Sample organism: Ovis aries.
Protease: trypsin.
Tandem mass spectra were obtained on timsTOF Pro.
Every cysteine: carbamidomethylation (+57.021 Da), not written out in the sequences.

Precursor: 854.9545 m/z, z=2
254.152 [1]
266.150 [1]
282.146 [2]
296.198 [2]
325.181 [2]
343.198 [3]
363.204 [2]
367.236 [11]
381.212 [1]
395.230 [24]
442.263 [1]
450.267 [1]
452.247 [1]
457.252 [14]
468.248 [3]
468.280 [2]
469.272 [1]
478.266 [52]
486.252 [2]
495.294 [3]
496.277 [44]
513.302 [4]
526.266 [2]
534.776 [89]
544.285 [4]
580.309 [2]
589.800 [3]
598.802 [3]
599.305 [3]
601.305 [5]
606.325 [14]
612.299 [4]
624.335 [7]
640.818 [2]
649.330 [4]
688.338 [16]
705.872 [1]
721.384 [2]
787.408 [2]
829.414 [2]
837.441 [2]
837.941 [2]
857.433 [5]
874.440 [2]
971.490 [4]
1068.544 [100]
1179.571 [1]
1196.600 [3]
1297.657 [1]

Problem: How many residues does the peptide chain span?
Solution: 17 residues long.

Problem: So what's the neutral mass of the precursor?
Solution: 1707.894 Da. Working: subtract the proton mass 1.00728 from the m/z, then multiply by 2.

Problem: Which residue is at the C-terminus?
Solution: Arginine (R).

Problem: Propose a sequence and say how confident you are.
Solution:
- QAVLTQPPSVSGSPGQR (confident, 99%)

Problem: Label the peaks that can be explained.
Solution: 282.146 -> b3-NH3; 343.198 -> int LTQ; 381.212 -> int PPSV; 395.230 -> b4-NH3; 442.263 -> int VLTQ; 457.252 -> y4; 468.248 -> int PPSVS; 486.252 -> y10²⁺; 495.294 -> b5-H2O; 496.277 -> b5-NH3; 513.302 -> b5; 534.776 -> y11²⁺; 544.285 -> y5; 589.800 -> y12-H2O²⁺; 598.802 -> y12²⁺; 599.305 -> y12²⁺ isotope; 601.305 -> y6; 624.335 -> b6-NH3; 640.818 -> y13-NH3²⁺; 649.330 -> y13²⁺; 688.338 -> y7; 705.872 -> y14²⁺; 721.384 -> b7-NH3; 787.408 -> y8; 874.440 -> y9; 971.490 -> y10; 1068.544 -> y11; 1179.571 -> y12-NH3; 1196.600 -> y12; 1297.657 -> y13

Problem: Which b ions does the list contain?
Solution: b5.

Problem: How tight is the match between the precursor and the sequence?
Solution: The error is +2.4 ppm relative to the theoretical m/z of 854.9525.

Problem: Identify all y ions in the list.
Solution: y4, y5, y6, y7, y8, y9, y10, y11, y12, y13 and y14.

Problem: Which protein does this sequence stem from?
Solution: Ig-like domain-containing protein (JEQ12_007500, A0A835ZZR0), residues 20 to 36; it is shared, with other genes numbering 2.